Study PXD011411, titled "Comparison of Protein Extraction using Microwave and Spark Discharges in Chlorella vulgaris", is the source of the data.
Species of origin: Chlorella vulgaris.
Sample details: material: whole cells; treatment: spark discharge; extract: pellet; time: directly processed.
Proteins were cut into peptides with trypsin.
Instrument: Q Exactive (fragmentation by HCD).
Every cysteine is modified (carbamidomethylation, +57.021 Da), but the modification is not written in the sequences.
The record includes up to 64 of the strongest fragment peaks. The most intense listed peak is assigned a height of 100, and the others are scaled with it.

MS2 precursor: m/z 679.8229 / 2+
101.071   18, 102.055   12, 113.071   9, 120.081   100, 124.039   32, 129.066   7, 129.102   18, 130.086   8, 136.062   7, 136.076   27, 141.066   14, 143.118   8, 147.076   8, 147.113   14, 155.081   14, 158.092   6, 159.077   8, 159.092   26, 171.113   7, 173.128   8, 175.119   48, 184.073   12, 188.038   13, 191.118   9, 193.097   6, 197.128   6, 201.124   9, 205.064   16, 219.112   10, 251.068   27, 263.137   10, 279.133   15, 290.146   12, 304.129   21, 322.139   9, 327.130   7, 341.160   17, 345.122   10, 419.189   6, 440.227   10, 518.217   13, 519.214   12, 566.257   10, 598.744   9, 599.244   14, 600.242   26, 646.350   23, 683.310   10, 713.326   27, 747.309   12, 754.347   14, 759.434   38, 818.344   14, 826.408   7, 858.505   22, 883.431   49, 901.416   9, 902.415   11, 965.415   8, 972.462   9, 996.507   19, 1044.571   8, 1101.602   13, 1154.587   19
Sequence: GM[+15.9949]GTIGIFFEDR
Confidence: near certain, 99%
Molecular formula: C60H91N15O19S; Calculated mass: 1357.6336 Da; Matched intensity: 35%; Protein: Uncharacterized protein (D9Q98_005489, A0A9D4TLX4); Organism: Chlorella vulgaris; Neutral mass: 1357.631 Da; Stretches of unproven order: G1-M2, G3-T4
What each peak is:
* 175.119 = y1 +R
* 290.146 = y2 +D
* 419.189 = y3 +E
* 566.257 = y4 +F
* 713.326 = y5 +F
* 826.408 = y6 +I
* 883.431 = y7 +G
* 996.507 = y8 +I
* 1154.587 = y10 +GT
* 205.064 = b2 +GM[+15.9949]
* 158.092 = y1-NH3
* 141.066 = b2-CH4SO
* 345.122 = b4-H2O
* 102.055 = immonium E
* 120.081 = immonium F
Probably co-isolated: GTPGWVLTELQR, 2+, precursor 678.87. Ions: b2 159.077, y5 646.350, y6 759.434, y7 858.505, y9 1101.602